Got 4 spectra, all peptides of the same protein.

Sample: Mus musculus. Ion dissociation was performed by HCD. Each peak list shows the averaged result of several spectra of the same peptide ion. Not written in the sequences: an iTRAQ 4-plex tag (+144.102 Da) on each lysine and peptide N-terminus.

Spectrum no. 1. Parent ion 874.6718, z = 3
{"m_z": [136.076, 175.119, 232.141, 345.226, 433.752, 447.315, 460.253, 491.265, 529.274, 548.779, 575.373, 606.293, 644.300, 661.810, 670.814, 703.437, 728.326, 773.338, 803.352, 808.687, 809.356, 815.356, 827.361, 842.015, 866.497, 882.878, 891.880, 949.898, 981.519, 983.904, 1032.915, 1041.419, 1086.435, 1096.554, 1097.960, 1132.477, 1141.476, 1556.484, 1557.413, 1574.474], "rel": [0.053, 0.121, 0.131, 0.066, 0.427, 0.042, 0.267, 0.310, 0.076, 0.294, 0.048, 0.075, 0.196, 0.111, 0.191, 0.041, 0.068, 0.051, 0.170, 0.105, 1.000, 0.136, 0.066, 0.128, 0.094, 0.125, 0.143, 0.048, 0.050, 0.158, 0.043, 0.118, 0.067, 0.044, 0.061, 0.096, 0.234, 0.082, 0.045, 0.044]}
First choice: SLDS[Phospho]DES[Phospho]EDEDDDYQQKR
Estimated confidence: confident
Peaks accounted for: Imm-Y = 136.076; y1 = 175.119; b1 = 232.141; b2 = 345.226; y5²⁺ = 433.752; y2 = 447.315; b3 = 460.253; y6²⁺ = 491.265; b4-H3PO4 = 529.274; y7²⁺ = 548.779; y3 = 575.373; y8²⁺ = 606.293; b5-H3PO4 = 644.300; y9-H2O²⁺ = 661.810; y9²⁺ = 670.814; y4 = 703.437; y10²⁺ = 728.326; b6-H3PO4 = 773.338; y12-H3PO4²⁺ = 827.361; prec-H3PO4³⁺ = 842.015; y5 = 866.497; y13-H3PO4²⁺ = 891.880; y6 = 981.519; y7 = 1096.554

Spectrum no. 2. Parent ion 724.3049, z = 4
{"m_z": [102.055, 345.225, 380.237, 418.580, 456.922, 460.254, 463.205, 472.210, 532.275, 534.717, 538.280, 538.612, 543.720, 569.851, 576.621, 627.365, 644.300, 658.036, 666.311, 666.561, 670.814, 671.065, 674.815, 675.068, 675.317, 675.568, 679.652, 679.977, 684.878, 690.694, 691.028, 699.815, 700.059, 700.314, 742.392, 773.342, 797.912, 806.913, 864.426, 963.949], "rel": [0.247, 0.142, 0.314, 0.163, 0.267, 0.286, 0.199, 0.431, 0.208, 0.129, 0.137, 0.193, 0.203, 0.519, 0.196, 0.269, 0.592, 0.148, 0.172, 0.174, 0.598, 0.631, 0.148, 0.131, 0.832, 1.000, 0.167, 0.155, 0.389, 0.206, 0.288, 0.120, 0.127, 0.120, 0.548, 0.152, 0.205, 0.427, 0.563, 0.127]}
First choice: SLDS[Phospho]DES[Phospho]EDEDDDYQQKRK
Estimated confidence: confident
Peaks accounted for: Imm-E = 102.055; b2 = 345.225; y6³⁺ = 380.237; y7³⁺ = 418.580; y8³⁺ = 456.922; b3 = 460.254; y10³⁺ = 538.280; y10³⁺+i = 538.612; y6²⁺ = 569.851; y11³⁺ = 576.621; y7²⁺ = 627.365; b5-H3PO4 = 644.300; y8²⁺ = 684.878; prec-H3PO4⁴⁺ = 699.815; prec-H3PO4⁴⁺+i = 700.059; prec-H3PO4⁴⁺+2i = 700.314; y9²⁺ = 742.392; b6-H3PO4 = 773.342; y10-H2O²⁺ = 797.912; y10²⁺ = 806.913; y11²⁺ = 864.426

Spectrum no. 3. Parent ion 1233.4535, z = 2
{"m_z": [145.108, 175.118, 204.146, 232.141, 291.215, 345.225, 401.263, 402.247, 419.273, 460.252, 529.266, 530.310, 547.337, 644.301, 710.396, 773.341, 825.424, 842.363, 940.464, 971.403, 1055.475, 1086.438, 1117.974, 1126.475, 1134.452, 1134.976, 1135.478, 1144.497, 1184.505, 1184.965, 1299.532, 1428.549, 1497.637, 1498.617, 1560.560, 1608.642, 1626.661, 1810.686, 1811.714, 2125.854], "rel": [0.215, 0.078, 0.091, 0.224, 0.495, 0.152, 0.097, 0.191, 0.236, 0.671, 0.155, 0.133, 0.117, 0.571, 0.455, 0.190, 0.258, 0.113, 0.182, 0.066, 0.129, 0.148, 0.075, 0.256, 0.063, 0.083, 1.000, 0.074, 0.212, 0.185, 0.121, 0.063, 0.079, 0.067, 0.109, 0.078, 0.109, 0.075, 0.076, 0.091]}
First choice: SLDS[Phospho]DES[Phospho]EDEDDDYQQK
Estimated confidence: confident
Peaks accounted for: cleaved tag = 145.108; a1 = 204.146; b1 = 232.141; y1 = 291.215; b2 = 345.225; y2-H2O = 401.263; y2-NH3 = 402.247; y2 = 419.273; b3 = 460.252; b4-H3PO4 = 529.266; y3-NH3 = 530.310; y3 = 547.337; b5-H3PO4 = 644.301; y4 = 710.396; b6-H3PO4 = 773.341; y5 = 825.424; y7 = 1055.475; y8 = 1184.505; y9 = 1299.532; y12-H3PO4 = 1626.661

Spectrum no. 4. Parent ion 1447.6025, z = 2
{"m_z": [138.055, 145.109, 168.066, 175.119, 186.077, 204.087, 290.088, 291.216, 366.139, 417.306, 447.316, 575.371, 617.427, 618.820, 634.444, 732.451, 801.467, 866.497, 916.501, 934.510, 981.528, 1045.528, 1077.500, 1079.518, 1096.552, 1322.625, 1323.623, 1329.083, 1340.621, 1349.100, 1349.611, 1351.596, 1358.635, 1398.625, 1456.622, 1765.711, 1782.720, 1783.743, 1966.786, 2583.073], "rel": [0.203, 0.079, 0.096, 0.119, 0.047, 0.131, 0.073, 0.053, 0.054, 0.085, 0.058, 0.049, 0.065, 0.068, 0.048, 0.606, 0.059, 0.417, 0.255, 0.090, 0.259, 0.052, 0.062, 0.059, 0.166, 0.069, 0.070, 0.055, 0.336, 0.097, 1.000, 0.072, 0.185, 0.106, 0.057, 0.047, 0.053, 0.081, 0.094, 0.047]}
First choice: KSLDS[Phospho]DES[Phospho]EDEDDDYQQKR
Estimated confidence: confident
Peaks accounted for: cleaved tag = 145.109; y1 = 175.119; b1 = 417.306; y2 = 447.316; y3 = 575.371; b3 = 617.427; b4 = 732.451; b5-H3PO4 = 801.467; y5 = 866.497; b6-H3PO4 = 916.501; y6 = 981.528; y7-NH3 = 1079.518; y7 = 1096.552; y9 = 1340.621; prec-H3PO4²⁺ = 1398.625; b10-H3PO4 = 1456.622

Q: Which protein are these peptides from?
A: 28 kDa heat- and acid-stable phosphoprotein (Pdap1, Q3UHX2).

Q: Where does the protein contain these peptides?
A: KSLDSDESEDEDDDYQQKR (56-74), SLDSDESEDEDDDYQQK (57-73), SLDSDESEDEDDDYQQKR (57-74), SLDSDESEDEDDDYQQKRK (57-75).

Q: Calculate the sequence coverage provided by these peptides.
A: The coverage comes to 20 of 181 residues, or 11%.